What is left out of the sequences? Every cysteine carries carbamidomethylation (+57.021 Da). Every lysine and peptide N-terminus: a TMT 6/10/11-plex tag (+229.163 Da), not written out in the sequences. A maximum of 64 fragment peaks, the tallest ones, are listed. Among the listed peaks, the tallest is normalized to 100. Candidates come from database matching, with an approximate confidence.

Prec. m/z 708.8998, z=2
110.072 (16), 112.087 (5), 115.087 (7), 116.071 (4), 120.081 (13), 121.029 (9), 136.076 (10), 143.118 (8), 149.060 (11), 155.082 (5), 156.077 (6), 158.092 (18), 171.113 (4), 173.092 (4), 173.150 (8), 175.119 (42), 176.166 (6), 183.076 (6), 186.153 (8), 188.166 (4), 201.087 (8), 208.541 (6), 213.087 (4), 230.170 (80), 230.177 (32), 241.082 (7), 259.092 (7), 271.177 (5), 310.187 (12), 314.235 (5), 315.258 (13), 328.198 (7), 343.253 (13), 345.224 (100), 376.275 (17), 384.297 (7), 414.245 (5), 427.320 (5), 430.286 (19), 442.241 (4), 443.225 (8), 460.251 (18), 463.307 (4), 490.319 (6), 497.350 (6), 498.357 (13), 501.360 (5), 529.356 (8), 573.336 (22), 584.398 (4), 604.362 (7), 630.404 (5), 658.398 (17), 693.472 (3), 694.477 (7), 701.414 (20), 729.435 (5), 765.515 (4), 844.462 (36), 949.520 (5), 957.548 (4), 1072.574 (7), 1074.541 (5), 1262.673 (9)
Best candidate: LSVEADIN[Deamidated]GLR - secure, 99%
PTMs: deamidation on N8
Elemental formula: C58[13C]4H106N15[15N]O21
Theoretical neutral mass: 1415.7823 Da
Mass error: +1.9 ppm
Protein: Keratin, type I cytoskeletal 17 (KRT17, Q04695)
Protein positions: 181-191
Protein's organism: Homo sapiens
Stretches of unproven order: G9-L10
Matched peaks:
110.072 16 ?
112.087 5 imm R-NH3
115.087 7 ?
116.071 4 ?
120.081 13 ?
121.029 9 ?
136.076 10 ?
143.118 8 int. GL-CO
149.060 11 ?
155.082 5 ?
156.077 6 ?
158.092 18 y1-NH3+
171.113 4 int. GL
173.092 4 int. EA-CO
173.150 8 ?
175.119 42 y1+
176.166 6 ?
183.076 6 int. EA-H2O
186.153 8 ?
188.166 4 ?
201.087 8 int. EA
208.541 6 ?
213.087 4 ?
230.170 80 cleaved tag
230.177 32 ?
241.082 7 ?
259.092 7 ?
271.177 5 y2-NH3+
310.187 12 ?
314.235 5 ?
315.258 13 a1+
328.198 7 y3-NH3+
343.253 13 b1+
345.224 100 y3+
376.275 17 ?
384.297 7 ?
414.245 5 ?
427.320 5 ?
430.286 19 b2+
442.241 4 y4-H2O+
443.225 8 y4-NH3+
460.251 18 y4+
463.307 4 ?
490.319 6 ?
497.350 6 ?
498.357 13 ?
501.360 5 a3+
529.356 8 b3+
573.336 22 y5+
584.398 4 ?
604.362 7 ?
630.404 5 a4+
658.398 17 b4+
693.472 3 ?
694.477 7 ?
701.414 20 ?
729.435 5 b5+
765.515 4 ?
844.462 36 b6+
949.520 5 ?
957.548 4 b7+
1072.574 7 b8+
1074.541 5 y10+
1262.673 9 ?

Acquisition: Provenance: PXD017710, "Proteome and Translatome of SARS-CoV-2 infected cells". Sampled organism(s): Homo sapiens. The sample: run type: fraction series; material: cells; fraction: 3. Protein cleavage by trypsin. For these measurements the instrument was Q Exactive HF and fragmentation was done by HCD.